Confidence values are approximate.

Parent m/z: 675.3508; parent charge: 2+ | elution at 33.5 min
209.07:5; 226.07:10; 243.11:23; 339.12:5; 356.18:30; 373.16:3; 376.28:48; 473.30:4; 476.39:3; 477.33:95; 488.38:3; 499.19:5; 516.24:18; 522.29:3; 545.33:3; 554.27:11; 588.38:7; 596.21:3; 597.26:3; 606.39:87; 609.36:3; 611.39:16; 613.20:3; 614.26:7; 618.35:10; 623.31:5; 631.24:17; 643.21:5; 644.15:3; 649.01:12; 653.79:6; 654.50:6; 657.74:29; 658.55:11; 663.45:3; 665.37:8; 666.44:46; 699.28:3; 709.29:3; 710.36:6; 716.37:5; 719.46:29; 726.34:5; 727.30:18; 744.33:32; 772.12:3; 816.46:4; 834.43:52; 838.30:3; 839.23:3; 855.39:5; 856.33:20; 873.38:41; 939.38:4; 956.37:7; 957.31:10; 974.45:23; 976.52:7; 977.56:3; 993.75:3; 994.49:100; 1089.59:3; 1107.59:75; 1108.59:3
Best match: NQLC[Carbamidomethyl]DLETK[TMT6plex] (0.99)
Molecular formula: C53[13C]4H97N14[15N]O20S
Explained intensity: 84%
Bond coverage: 8 of 8
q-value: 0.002
Organism: Homo sapiens
Neutral mass: 1348.687 Da
Stretches of unproven order: none
Marked peaks: 226.07 b2-NH3 | 243.11 b2 | 339.12 b3-NH3 | 356.18 b3 | 376.28 y1 | 477.33 y2 | 499.19 b4-NH3 | 516.24 b4 | 554.27 y7++ | 588.38 y3-H2O | 606.39 y3 | 613.20 b5-H2O | 614.26 b5-NH3 | 618.35 y8++ | 631.24 b5 | 666.44 prec-H2O++ | 716.37 a6 | 719.46 y4 | 726.34 b6-H2O | 727.30 b6-NH3 | 744.33 b6 | 816.46 y5-H2O | 834.43 y5 | 855.39 b7-H2O | 856.33 b7-NH3 | 873.38 b7 | 956.37 b8-H2O | 957.31 b8-NH3 | 974.45 b8 | 976.52 y6-H2O | 994.49 y6 | 1089.59 y7-H2O | 1107.59 y7 | 1108.59 y7 iso1

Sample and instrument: The sample derives from Homo sapiens. Sample conditions: run type: fraction series; strain: Jurkat; material: cells; health: T-cell acute lymphoblastic leukemia cell line; time: 4 hours; tmt channels: vehicle (DMSO) x3, ALV1 1 µM, ALV2 1 µM; fraction: 4. Proteolysis: trypsin. Spectra were recorded on Orbitrap Fusion Lumos using CID fragmentation. MS2 resolution: low (0.5 m/z tolerance).